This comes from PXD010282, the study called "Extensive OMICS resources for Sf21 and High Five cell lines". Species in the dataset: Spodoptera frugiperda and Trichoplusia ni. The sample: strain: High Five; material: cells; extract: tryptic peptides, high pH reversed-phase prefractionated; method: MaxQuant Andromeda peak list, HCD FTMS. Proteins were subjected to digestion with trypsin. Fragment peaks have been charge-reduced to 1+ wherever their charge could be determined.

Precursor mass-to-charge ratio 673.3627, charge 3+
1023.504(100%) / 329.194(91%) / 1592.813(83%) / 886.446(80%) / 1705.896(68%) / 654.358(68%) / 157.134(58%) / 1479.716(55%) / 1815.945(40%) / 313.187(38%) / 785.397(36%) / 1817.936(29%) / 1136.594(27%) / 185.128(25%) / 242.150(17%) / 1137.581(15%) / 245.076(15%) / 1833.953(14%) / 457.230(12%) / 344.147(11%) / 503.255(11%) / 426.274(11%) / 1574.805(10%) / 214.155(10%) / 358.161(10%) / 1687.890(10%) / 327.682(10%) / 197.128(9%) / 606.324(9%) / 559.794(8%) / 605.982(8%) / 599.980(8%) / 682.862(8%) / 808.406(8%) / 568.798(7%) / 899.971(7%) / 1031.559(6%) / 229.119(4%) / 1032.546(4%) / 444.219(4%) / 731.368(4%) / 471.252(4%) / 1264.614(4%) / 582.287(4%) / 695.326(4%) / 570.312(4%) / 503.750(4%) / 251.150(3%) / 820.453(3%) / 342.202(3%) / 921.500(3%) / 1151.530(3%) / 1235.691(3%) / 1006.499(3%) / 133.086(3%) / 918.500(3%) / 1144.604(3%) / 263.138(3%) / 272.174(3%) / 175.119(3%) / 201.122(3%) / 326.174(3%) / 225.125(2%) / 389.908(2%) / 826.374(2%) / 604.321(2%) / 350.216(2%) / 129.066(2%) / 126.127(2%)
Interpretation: ALQLLDEVLHTMPIDGPR - very strong
PTMs: none
Calculated monoisotopic mass: 2017.0666 Da
Mass error: -0.2 ppm
Matched intensity: 85%
Bonds covered: 13 of 17
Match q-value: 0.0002
Order not shown by the fragments: A1-L2, D6-V8, P13-I14
Fragment assignments:
175.119,y1
272.174,y2
329.194,y3
444.219,y4
654.358,y6
327.682,y6^2+
785.397,y7
886.446,y8
1023.504,y9
1136.594,y10
568.798,y10^2+
1479.716,y13
1592.813,y14
1705.896,y15
1833.953,y16
185.128,b2
313.187,b3
426.274,b4
682.862,b12^2+
503.255,y9-H2O^2+
559.794,y10-H2O^2+
731.368,y13-H2O^2+
1574.805,y14-H2O
1687.890,y15-H2O
1815.945,y16-H2O
157.134,a2
201.122,int LD-CO
214.155,int LQ-CO
229.119,int LD
242.150,int LQ
245.076,int DE
251.150,int LH
326.174,int PID
342.202,int LLD
344.147,int DEV
358.161,int LDE
457.230,int LDEV